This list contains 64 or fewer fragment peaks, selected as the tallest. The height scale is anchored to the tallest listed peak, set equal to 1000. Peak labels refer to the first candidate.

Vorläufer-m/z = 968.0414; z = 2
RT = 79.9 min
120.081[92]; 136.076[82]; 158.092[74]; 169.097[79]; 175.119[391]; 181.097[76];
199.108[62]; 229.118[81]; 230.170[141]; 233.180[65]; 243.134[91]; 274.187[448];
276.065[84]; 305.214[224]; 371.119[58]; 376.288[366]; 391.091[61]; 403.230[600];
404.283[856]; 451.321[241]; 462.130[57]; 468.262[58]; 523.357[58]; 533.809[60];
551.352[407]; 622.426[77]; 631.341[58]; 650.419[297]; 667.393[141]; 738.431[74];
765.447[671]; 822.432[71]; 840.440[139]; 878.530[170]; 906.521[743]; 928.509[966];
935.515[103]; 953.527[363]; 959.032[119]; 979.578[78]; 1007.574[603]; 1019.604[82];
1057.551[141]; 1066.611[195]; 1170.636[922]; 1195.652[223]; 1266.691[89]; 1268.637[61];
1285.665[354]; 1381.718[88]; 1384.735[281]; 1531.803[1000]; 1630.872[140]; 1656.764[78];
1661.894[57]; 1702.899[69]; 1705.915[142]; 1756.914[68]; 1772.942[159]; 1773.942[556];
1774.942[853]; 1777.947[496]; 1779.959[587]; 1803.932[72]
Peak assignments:
120.08: immonium F
158.09: y1-NH3
175.12: y1
181.10: internal PT-H2O
199.11: internal PT
229.12: internal DL
243.13: internal LE
274.19: y2
305.21: tag ion
376.29: a1
403.23: y3
404.28: b1
523.36: a2
551.35: b2
622.43: a3
631.34: y5
650.42: b3
765.45: b4
878.53: b5
928.51: y8
959.03: precursor-H2O++
979.58: a6
1007.57: b6
1057.55: y9
1170.64: y10
1268.64: y11-NH3
1285.67: y11
1384.74: y12
1531.80: y13
1661.89: b12
Sequence: [TMTpro]-VFVDLEPTVIDEVR
Probability correct: 99%
Mods: a TMTpro tag on the N-terminus | Molecular formula: C82[13C]7H144N18[15N]2O27 | Calculated monoisotopic mass: 1934.0685 Da | Precursor error: -0.1 ppm | Backbone bonds with an ion: 10 of 13 | Precursor neutral mass: 1934.068 Da | Cleavage: one end was not made by the enzyme | Residues the ladder does not order: P7-V9, I10-D11

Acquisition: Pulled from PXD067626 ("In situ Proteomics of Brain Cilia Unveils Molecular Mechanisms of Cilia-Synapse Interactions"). The analysed material came from Mus musculus. Conditions of this sample: extract: streptavidin-enriched biotinylated proteins; fraction: fraction 4. Proteolysis was carried out with trypsin. Frag. method: HCD.